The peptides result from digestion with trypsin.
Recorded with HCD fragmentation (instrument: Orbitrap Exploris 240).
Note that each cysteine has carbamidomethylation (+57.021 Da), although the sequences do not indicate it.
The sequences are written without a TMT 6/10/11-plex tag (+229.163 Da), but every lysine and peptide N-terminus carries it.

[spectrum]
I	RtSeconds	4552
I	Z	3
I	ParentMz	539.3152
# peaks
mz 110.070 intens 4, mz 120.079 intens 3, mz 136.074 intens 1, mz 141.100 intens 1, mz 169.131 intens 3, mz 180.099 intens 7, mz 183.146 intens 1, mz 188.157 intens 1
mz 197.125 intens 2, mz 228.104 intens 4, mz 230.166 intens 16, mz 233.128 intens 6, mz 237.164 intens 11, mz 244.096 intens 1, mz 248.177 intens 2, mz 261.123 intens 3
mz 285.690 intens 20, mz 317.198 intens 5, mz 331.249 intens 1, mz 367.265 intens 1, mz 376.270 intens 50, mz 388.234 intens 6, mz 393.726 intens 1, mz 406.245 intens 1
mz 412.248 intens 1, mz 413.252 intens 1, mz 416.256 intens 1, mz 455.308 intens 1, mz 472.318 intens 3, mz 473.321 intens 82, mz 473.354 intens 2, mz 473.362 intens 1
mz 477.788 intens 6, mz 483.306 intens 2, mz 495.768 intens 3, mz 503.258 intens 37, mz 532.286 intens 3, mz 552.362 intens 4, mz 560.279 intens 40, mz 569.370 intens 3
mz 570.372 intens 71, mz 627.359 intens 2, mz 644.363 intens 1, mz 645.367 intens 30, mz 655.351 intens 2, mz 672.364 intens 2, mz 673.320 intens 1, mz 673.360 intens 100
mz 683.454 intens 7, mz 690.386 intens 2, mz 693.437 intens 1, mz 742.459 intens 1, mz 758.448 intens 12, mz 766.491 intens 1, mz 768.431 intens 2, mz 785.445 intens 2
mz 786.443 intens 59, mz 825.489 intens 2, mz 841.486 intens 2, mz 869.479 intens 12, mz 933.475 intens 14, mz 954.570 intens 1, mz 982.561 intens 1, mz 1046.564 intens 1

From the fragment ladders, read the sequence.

The precursor sits at m/z 539.3152 with charge 3+, so the neutral mass is 1614.924 Da.

y ladder, starting at 19.018 for water plus a proton, read from the C-terminus:
y1 376.270: +357.252 = K(+229.16)
y2 473.321: +97.051 = P
y3 570.372: +97.051 = P
y4 683.454: +113.082 = L/I
Intact peptide (MH+) less the final y ion: 932.48 = an unread stretch

The b series goes from the N-terminus, and its starting value is a proton (1.007):
b1 317.198: +316.191 = S with the terminal +229.16
b2 388.234: +71.036 = A
b3 503.258: +115.024 = maybe D
b4 560.279: +57.021 = G
b5 673.360: +113.081 = L/I
b6 786.443: +113.083 = L/I
b7 933.475: +147.032 = M(+15.99)
b8 1046.564: +113.089 = L/I
The gap from the last b ion to the whole peptide (MH+, less water) is 551.36, which corresponds to an unread stretch

Partial sequence: SA<115.024>GLLM[Oxidation]LPPK. Any L could be I.

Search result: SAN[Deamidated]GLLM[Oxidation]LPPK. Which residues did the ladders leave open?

115.024 = N[Deamidated] (calculated 115.027)
Its calculated mass is 1614.942 Da, and the precursor gives 1614.924.

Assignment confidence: confident
Ions assigned: y1 = 376.270; y2 = 473.321; y2++ = 237.164; y3 = 570.372; y3++ = 285.690; y4 = 683.454; b1 = 317.198; b2 = 388.234; b3 = 503.258; b4 = 560.279; b5 = 673.360; b6 = 786.443; b7 = 933.475; b8 = 1046.564; y2-H2O = 455.308; y3-H2O = 552.362; y5-CH4SO = 766.491; b5-H2O = 655.351; b6-H2O = 768.431; b7-CH4SO = 869.479; b8-CH4SO = 982.561; a4 = 532.286; a5 = 645.367; a6 = 758.448; internal LM[Oxidation]-CO = 233.128; internal LM[Oxidation] = 261.123; cleaved tag = 230.166